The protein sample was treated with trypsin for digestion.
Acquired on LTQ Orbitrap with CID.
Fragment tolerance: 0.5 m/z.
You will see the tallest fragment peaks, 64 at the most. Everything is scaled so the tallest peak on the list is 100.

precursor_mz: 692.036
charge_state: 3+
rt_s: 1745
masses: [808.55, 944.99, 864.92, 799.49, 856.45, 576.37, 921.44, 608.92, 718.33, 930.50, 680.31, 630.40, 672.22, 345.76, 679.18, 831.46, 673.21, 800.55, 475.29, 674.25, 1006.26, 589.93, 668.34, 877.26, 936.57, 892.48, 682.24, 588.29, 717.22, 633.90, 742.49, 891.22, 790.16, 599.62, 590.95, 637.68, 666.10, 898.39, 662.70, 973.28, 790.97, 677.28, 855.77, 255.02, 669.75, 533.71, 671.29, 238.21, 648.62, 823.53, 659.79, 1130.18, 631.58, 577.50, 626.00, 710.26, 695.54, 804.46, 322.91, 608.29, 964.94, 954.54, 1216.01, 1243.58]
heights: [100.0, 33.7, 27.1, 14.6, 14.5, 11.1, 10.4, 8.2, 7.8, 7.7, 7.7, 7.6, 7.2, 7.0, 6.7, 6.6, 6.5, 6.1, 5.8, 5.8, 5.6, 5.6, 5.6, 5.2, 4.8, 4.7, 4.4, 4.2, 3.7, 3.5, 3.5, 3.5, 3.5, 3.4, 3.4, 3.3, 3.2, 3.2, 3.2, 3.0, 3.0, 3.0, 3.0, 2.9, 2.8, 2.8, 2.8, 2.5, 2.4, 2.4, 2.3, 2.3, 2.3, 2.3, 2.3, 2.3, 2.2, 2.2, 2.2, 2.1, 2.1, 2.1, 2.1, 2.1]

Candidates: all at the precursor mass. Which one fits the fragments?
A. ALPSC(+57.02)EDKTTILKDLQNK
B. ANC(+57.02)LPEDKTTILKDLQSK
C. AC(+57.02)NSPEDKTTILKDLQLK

Option B: ANC(+57.02)LPEDKTTILKDLQSK. b and y ion matches: 3 for A, 18 for B and 5 for C.

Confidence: secure, 99%
What each peak is:
y4 475.29
y6 +KD 718.33
y7 +L 831.46
y12++ 695.54
y14++ +PE 808.55
y15++ +L 864.92
y16++ +C(+57.02) 944.99
b11 1243.58
b16++ 921.44
y14-H2O++ 799.49